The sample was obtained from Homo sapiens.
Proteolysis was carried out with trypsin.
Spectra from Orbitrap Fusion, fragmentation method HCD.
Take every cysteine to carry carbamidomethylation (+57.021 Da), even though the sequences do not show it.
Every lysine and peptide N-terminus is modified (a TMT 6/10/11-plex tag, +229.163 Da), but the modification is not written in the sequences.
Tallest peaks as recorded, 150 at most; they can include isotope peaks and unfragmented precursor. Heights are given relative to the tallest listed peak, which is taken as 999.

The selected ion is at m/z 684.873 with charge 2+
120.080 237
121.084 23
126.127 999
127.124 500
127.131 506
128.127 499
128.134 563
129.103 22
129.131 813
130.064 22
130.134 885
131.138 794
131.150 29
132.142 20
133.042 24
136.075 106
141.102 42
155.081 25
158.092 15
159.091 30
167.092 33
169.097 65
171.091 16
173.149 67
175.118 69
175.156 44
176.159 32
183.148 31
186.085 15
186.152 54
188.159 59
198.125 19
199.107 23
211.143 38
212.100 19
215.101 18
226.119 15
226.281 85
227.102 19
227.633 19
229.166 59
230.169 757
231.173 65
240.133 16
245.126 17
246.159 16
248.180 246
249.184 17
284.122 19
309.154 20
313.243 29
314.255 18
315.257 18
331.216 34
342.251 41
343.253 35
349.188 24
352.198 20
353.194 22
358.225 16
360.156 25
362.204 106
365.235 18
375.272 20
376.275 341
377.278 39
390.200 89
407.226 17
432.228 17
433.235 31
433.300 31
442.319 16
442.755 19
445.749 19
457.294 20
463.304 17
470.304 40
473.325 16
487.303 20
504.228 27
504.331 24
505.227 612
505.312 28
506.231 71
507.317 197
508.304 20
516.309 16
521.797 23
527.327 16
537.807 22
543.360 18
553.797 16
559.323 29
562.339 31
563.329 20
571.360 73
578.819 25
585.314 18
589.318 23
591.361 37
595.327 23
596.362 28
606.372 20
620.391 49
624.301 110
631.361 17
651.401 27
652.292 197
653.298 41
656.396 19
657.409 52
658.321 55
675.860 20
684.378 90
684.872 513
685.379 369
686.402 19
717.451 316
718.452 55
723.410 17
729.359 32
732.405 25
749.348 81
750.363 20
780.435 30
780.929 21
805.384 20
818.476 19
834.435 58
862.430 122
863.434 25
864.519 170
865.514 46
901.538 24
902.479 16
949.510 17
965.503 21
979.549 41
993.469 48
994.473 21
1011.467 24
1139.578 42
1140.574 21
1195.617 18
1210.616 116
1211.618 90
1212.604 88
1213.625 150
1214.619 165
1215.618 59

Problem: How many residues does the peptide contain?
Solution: It has 7 residues.

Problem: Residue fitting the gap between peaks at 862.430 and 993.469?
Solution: They sit 131.039 apart, and that matches methionine (M) (residue mass 131.040).

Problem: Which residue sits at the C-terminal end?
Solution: That is lysine (K).

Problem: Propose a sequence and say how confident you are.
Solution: CDFPIMK
Probability: 0.99

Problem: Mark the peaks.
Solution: immonium F (120.08), immonium F isotope (121.08), reporter ion (126.13), reporter ion (127.12), reporter ion (127.13), reporter ion (128.13), reporter ion (128.13), reporter ion (129.13), reporter ion (130.13), reporter ion (131.14), reporter ion (131.15), reporter ion isotope (132.14), immonium C(cam) (133.04), int PI-CO (183.15), int PI (211.14), cleaved tag (230.17), cleaved tag isotope (231.17), int FP (245.13), int DFP (360.16), a1 (362.20), y1 (376.28), y1 isotope (377.28), b1 (390.20), b2 (505.23), b2 isotope (506.23), y2 (507.32), a3 (624.30), b3 (652.29), b3 isotope (653.30), precursor(2+) (684.87), precursor(2+) isotope (685.38), y4 (717.45), y4 isotope (718.45), b4 (749.35), a5 (834.44), b5 (862.43), b5 isotope (863.43), y5 (864.52), y6 (979.55), b6 (993.47), b6 isotope (994.47)

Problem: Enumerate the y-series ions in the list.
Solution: y1, y2, y4, y5 and y6.

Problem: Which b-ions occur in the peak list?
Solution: b1, b2, b3, b4, b5 and b6.

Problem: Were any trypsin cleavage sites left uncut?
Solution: Zero.